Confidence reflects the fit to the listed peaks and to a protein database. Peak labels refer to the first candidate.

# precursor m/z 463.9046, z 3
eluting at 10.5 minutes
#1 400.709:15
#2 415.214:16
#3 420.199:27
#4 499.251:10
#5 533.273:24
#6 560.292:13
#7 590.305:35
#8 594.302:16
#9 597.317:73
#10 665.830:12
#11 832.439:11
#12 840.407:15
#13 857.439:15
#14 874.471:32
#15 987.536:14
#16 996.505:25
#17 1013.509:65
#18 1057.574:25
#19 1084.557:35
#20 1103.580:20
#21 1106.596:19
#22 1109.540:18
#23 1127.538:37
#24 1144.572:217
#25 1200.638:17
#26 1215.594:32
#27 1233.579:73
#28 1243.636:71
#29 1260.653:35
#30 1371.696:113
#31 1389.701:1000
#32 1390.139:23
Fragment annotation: 1389.70 parent, 1144.57 y9-17, 1243.64 y10-17, 1013.51 y8-17, 590.31 y5, 1084.56 b9, 1260.65 y10, 874.47 y7, 1215.59 b10, 420.20 y3, 533.27 y4, 840.41 b7-17, 400.71 b6^2, 857.44 b7
Candidate sequences:
  EVMRQRGINMR | 99%
Chemical formula: C55H100N22O16S2 | Theoretical neutral mass: 1388.7129 Da | Precursor mass error: -15.0 ppm | Intensity explained: 75% | Bond coverage: 7 of 10 | Source protein: Clustered mitochondria protein homolog (CLUH, O75153) | Order taken from the database: V2-R4, Q5-R6

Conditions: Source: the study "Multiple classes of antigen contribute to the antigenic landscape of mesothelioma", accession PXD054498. The sample was obtained from Homo sapiens. Conditions of this sample: material: pleural effusion cells; clinical group: epithelioid malignant pleural mesothelioma; extract: HLA class I peptides (W6/32 immunoprecipitation). The samples were not digested with a protease. The mass spectrometer used for acquisition was Bruker Daltonics timsTOF series.